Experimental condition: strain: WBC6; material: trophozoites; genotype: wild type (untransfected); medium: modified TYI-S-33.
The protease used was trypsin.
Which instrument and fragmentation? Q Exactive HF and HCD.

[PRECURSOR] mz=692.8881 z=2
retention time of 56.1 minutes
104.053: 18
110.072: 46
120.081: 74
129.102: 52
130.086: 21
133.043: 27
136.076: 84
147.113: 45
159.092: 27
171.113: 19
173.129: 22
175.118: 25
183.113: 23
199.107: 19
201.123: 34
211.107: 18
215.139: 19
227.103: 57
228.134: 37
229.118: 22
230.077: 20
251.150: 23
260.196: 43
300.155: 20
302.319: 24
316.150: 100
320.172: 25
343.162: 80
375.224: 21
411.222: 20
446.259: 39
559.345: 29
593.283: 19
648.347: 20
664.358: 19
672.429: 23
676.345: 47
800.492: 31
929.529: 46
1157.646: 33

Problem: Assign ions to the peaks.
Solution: y1-H2O 129.102 | y1-NH3 130.086 | y1 147.113 | b2-NH3 211.107 | b2 228.134 | y2 260.196 | internal-IAD 300.155 | b3 343.162 | y3 375.224 | y4 446.259 | y5 559.345 | y6 672.429 | y7 800.492 | y8 929.529 | y10 1157.646

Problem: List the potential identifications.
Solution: INDLEQLIADIK, confident, 99%

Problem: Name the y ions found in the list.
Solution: y1, y2, y3, y4, y5, y6, y7, y8 and y10.

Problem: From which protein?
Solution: Uncharacterized protein (QR46_0932, A0A132NYA0), residues 123 to 134.

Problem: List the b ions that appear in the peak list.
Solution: b2 and b3.